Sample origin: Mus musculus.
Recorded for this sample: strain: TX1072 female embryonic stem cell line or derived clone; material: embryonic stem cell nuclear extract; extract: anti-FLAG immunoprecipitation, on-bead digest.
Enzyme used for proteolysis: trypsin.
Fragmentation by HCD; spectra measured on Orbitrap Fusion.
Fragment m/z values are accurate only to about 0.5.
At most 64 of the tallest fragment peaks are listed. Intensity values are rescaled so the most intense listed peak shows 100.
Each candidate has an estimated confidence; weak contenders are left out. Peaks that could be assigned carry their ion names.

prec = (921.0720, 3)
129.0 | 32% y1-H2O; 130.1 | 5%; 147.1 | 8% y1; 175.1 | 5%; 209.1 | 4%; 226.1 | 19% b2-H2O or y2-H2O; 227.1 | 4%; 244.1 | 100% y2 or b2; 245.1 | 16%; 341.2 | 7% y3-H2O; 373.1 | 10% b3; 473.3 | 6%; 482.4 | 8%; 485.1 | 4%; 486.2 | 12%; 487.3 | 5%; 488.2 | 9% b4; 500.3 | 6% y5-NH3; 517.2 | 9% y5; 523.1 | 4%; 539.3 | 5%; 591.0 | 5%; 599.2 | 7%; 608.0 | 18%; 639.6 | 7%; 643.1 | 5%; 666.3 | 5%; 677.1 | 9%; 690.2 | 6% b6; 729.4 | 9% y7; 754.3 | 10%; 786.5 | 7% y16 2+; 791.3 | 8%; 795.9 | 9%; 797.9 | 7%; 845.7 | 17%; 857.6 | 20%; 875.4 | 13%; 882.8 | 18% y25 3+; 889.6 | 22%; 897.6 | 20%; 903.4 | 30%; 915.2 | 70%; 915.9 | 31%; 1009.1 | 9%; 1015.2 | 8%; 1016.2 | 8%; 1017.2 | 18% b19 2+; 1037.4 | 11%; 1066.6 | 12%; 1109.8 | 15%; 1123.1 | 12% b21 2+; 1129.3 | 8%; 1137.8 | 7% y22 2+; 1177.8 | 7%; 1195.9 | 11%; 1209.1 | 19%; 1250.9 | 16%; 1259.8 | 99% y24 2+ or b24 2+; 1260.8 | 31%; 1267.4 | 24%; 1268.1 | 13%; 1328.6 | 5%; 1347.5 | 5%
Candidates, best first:
  DKEDSDELEEGRGAVSEGEPDTGDPK, 90%
Elemental formula: C110H173N31O52
Calculated mass: 2760.1846 Da
Error: +3.5 ppm
Bonds covered: 8 of 25